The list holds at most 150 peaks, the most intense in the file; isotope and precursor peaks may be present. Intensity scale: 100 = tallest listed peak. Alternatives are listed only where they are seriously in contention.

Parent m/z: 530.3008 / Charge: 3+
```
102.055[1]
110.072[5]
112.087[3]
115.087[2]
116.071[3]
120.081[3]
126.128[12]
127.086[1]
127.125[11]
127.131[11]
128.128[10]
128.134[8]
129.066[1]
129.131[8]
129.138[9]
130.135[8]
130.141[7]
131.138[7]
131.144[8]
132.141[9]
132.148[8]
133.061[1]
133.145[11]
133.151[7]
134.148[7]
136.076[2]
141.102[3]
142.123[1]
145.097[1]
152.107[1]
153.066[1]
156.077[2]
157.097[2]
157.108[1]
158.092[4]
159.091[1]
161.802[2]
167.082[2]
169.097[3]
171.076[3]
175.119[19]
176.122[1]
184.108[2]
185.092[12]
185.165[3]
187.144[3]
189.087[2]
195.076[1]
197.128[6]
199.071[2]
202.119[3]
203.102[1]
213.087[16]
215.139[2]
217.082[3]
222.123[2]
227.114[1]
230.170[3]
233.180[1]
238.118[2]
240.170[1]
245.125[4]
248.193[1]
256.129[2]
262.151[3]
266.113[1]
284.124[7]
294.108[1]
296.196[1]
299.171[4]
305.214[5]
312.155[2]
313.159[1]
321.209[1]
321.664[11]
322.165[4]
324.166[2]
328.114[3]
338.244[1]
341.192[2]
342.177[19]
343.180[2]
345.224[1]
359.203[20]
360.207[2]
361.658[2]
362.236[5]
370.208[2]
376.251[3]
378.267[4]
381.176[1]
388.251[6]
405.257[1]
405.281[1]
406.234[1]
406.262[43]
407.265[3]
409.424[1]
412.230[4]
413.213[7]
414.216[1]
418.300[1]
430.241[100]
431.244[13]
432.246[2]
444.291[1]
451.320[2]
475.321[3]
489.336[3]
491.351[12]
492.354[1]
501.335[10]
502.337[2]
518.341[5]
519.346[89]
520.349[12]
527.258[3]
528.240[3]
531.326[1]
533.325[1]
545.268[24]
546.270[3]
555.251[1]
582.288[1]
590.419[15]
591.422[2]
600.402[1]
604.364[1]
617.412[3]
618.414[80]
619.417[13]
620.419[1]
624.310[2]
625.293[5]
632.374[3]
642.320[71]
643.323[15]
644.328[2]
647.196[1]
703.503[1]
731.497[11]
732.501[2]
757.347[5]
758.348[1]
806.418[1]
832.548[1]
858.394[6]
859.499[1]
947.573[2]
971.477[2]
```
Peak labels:
175.119 → y1 +R
262.151 → y2 +S
359.203 → y3 +P
430.241 → y4 +A
545.268 → y5 +D
642.320 → y6 +P
321.664 → y6++
757.347 → y7 +D
858.394 → y8 +T
971.477 → y9 +L
406.262 → b1 +[TMTpro]-T
519.346 → b2 +L
618.414 → b3 +V
731.497 → b4 +L
832.548 → b5 +T
947.573 → b6 +D
157.108 → y1-H2O
158.092 → y1-NH3
245.125 → y2-NH3
341.192 → y3-H2O
342.177 → y3-NH3
412.230 → y4-H2O
413.213 → y4-NH3
527.258 → y5-H2O
528.240 → y5-NH3
624.310 → y6-H2O
625.293 → y6-NH3
501.335 → b2-H2O
600.402 → b3-H2O
378.267 → a1
491.351 → a2
590.419 → a3
703.503 → a4
141.102 → internal AP-CO
157.097 → internal PS-CO
167.082 → internal PS-H2O
169.097 → internal AP
185.092 → internal PS
187.144 → internal LT-CO
189.087 → internal TD-CO
197.128 → internal LT-H2O
199.071 → internal TD-H2O
213.087 → internal DP
215.139 → internal LT
217.082 → internal TD
238.118 → internal APS-H2O
256.129 → internal APS
284.124 → internal PDA
328.114 → internal DPD
381.176 → internal PDAP
112.087 → immonium R-NH3
305.214 → intact tag
126.128 → reporter ion
127.125 → reporter ion
127.131 → reporter ion
128.128 → reporter ion
128.134 → reporter ion
129.131 → reporter ion
129.138 → reporter ion
130.135 → reporter ion
130.141 → reporter ion
131.138 → reporter ion
131.144 → reporter ion
132.141 → reporter ion
132.148 → reporter ion
133.145 → reporter ion
133.151 → reporter ion
134.148 → reporter ion
176.122 → y1 iso1
322.165 → y6++ iso1
343.180 → y3-NH3 iso1
360.207 → y3 iso1
407.265 → b1 iso1
414.216 → y4-NH3 iso1
431.244 → y4 iso1
432.246 → y4 iso2
492.354 → a2 iso1
502.337 → b2-H2O iso1
520.349 → b2 iso1
546.270 → y5 iso1
591.422 → a3 iso1
619.417 → b3 iso1
620.419 → b3 iso2
643.323 → y6 iso1
644.328 → y6 iso2
732.501 → b4 iso1
758.348 → y7 iso1
Peptide call: [TMTpro]-TLVLTDPDAPSR
Posterior probability: 99%
Modifications: a TMTpro tag on the N-terminus; Molecular formula: C63[13C]7H118N16[15N]2O23; Monoisotopic mass: 1587.8793 Da; Precursor mass error: +0.8 ppm; Explained intensity: 88%; Protein's organism: Homo sapiens; Order not shown by the fragments: none

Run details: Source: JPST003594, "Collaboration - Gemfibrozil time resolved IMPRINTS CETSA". The sample was prepared from Homo sapiens. Digested with trypsin. Instrument used: Q Exactive. Fragmentation used: HCD.